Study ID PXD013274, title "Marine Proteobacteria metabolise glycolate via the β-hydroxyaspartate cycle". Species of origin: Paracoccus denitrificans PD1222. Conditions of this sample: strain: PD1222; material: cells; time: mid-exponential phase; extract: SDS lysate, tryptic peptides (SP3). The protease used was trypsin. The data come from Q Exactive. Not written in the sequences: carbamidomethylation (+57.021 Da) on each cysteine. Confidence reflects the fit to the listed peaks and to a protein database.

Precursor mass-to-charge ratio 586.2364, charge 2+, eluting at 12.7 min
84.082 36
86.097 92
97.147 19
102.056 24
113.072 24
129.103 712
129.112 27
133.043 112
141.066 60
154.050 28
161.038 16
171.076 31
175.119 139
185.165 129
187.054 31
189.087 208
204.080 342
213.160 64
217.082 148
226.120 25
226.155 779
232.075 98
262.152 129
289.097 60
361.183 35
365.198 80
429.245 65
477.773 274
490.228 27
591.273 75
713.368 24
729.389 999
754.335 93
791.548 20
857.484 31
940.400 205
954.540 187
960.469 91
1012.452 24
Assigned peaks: 102.056 (imm. E) | 129.112 (imm. R) | 133.043 (a1) | 175.119 (y1) | 204.080 (a2) | 232.075 (b2) | 289.097 (b3) | 361.183 (y3) | 490.228 (y4) | 591.273 (y5) | 754.335 (y6) | 940.400 (y8)
Interpretation: CAGEYTEADR, probability 99%
PTMs: only the fixed ones | Chemical formula: C46H70N14O20S | Calculated mass: 1170.4612 Da | Precursor mass error: -2.5 ppm | Explained intensity: 22% | Cleavages seen: 7 of 9 | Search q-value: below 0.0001 | Source protein: tRNA uridine(34) hydroxylase (trhO, A1B0B8) | Protein positions: 283-292 | Protein's organism: Paracoccus denitrificans